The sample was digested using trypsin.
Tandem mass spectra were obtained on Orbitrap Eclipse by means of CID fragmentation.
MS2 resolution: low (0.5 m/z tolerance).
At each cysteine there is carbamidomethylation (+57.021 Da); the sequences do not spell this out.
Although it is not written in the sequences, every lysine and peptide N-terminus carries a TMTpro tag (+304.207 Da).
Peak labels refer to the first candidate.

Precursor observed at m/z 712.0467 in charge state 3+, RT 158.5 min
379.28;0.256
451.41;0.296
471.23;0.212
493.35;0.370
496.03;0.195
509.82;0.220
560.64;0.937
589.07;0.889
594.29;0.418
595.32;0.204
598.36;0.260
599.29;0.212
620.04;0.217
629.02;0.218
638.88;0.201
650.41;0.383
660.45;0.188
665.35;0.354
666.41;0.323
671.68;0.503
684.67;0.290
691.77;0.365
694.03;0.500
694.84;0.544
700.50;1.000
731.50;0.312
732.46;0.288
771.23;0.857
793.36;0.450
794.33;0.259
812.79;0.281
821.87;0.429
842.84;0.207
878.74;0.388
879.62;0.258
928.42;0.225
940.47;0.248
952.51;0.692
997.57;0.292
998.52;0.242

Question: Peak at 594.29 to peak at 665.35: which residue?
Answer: Measured gap 71.06 versus residue mass 71.04: a match to alanine (A).

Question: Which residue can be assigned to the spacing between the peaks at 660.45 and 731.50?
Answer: Observed 71.05, residue mass 71.04, matched to alanine (A).

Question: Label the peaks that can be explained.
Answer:
  379.28 y(3)
  471.23 y(8) 2+
  493.35 y(4)
  560.64 b(8)-H2O 2+
  589.07 b(9)-H2O 2+
  594.29 y(5)
  595.32 y(5) isotope
  620.04 y(12)-H2O 2+
  629.02 y(12) 2+
  660.45 b(3)
  665.35 y(6)
  671.68 b(10) 2+
  731.50 b(4)
  771.23 b(12) 2+
  793.36 y(7)
  794.33 y(7) isotope
  821.87 b(13) 2+
  878.74 b(14) 2+ or b(5)
  940.47 y(8)
  997.57 y(9)

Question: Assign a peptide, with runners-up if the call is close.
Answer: LLEAFGTTGFQATNFGR
Certainty: 99%